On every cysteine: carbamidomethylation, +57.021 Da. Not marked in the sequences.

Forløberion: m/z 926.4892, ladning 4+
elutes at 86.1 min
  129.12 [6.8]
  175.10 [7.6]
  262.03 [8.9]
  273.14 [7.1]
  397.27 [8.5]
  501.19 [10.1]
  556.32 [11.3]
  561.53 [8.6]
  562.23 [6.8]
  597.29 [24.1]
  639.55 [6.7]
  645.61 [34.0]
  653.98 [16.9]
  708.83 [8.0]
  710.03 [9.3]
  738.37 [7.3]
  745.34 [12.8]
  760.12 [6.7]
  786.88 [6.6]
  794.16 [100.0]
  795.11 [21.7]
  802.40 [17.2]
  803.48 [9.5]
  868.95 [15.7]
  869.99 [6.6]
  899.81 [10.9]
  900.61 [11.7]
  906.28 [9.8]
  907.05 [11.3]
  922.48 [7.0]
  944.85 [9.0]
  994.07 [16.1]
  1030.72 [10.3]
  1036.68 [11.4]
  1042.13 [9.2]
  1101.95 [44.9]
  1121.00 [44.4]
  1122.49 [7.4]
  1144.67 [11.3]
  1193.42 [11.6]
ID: SANAGPVQFDIPLREPLVPDPAEPAGGTIPPGRPGGR, 90%
Mods: none | Precursor error: -0.0 ppm | Intensity explained: 57% | Bonds covered: 12 of 36 | Taxon: Mycolicibacterium smegmatis | Order not shown by the fragments: S1-N3, P6-V7, Q8-V18, P19-D20, P24-A25, G26-I29, P30-G36
Ions assigned:
m/z 175.10: y1
m/z 273.14: b3
m/z 397.27: y8²⁺
m/z 561.53: y12²⁺
m/z 597.29: b7
m/z 645.61: y14²⁺
m/z 710.03: y15²⁺
m/z 745.34: y16²⁺
m/z 794.16: y17²⁺
m/z 899.81: y19²⁺
m/z 906.28: y27³⁺ or y9
m/z 944.85: y28³⁺ or b18-NH3²⁺
m/z 1101.95: y32³⁺
m/z 1121.00: y33³⁺
m/z 1144.67: y34³⁺

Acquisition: The sample was obtained from Mycolicibacterium smegmatis. Recorded for this sample: material: whole cells; medium: Middlebrook 7H9; time: mid-exponential phase (OD600 0.8); genotype: nagA deletion mutant. Peptides were generated by digestion with trypsin. Instrument = Orbitrap Fusion. Fragment masses are of low resolution, good to about 0.5 m/z.